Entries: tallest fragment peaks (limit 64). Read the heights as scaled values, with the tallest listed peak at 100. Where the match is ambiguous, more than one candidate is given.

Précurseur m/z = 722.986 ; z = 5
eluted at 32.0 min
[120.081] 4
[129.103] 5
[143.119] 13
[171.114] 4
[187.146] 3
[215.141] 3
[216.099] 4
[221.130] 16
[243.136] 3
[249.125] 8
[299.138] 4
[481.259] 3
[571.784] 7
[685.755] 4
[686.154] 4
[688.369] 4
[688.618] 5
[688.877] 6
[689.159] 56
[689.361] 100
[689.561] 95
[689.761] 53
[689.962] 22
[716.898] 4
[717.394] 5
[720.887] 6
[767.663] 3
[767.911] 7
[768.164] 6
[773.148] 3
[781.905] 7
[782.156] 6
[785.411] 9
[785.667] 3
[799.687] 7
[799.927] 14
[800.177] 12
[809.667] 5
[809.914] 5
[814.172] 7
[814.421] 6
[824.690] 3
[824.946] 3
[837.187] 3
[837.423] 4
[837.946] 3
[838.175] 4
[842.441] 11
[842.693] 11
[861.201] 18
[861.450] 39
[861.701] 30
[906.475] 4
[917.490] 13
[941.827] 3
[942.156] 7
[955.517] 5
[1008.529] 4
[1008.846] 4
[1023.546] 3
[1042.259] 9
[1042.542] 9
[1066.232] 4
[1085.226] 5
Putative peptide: NTTVGAGFLPAHLRPIAGSLHANGNPWSGEREKR
Certainty: 60%
Next best: something else, probability 40%
Observed mass: 3609.894 Da
Assigned peaks: 717.394 = y5; 216.099 = b2; 861.450 = b9; 917.490 = b27+++; 1008.529 = b30+++; 299.138 = b3-H2O; 120.081 = immonium F

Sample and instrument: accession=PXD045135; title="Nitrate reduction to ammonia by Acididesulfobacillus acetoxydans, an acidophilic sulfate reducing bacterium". Sample origin: Acididesulfobacillus acetoxydans. Experimental condition: strain: DSM 29876; material: cells; medium: anoxic basal medium with glycerol and yeast extract; time: mid-exponential phase; treatment: sulfate as electron acceptor (20 mM sulfate). Cleaved with trypsin. Recorded with HCD fragmentation (instrument: Orbitrap Exploris 480).